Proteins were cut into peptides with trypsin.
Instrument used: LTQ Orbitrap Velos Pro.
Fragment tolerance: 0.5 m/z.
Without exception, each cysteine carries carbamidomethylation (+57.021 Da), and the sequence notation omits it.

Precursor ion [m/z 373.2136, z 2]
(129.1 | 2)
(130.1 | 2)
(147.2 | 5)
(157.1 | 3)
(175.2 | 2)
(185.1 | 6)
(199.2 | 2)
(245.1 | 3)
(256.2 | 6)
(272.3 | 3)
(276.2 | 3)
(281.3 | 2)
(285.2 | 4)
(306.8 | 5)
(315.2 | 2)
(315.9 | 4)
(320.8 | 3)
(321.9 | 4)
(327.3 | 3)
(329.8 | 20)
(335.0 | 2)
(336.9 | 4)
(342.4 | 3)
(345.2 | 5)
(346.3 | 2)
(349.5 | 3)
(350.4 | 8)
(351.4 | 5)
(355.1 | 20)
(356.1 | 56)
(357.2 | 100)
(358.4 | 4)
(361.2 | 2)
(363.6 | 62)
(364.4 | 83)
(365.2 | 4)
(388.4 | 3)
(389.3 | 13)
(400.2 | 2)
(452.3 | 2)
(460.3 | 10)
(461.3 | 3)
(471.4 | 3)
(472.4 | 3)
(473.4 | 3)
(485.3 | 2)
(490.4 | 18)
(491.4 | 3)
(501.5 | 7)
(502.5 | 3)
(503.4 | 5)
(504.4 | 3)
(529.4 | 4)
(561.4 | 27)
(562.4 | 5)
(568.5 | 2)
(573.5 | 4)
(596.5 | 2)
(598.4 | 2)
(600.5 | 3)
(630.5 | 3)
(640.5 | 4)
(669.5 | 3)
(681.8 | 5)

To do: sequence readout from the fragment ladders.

Precursor neutral mass is 744.413 Da (m/z 373.2136, charge state 2+).

y ladder (C-terminus first), start = water + proton (19.018):
y1 175.2: +156.2 = R
y2 276.2: +101.0 = T
y3 389.3: +113.1 = L/I
y4 490.4: +101.1 = T
y5 561.4: +71.0 = A
MH+ - last y ion: 184.0 = a gap, perhaps A + L/I, or P + S

b series from the N-terminal end, starting value H+ (1.007):
b2 185.1: +184.1 = a gap, perhaps A + L/I, or P + S
b3 256.2: +71.1 = A
b4 357.2: +101.0 = T
Gap from the last b ion to MH+ - H2O: 370.2 = an open gap

The steps fix [gap 184.1]ATLTR, where a mass stands for residues that they leave open. Any L could be I.

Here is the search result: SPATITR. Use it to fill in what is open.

SP weighs 184.085, for the gap of 184.1.
Whole peptide: calculated 744.413 Da, measured 744.413.

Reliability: 99%
Annotation: 175.2 = y1, 276.2 = y2, 389.3 = y3, 490.4 = y4, 561.4 = y5, 329.8 = y6^2, 185.1 = b2, 256.2 = b3, 357.2 = b4, 640.5 = y6-H2O, 364.4 = parent-H2O^2, 491.4 = y4 M+1, 562.4 = y5 M+1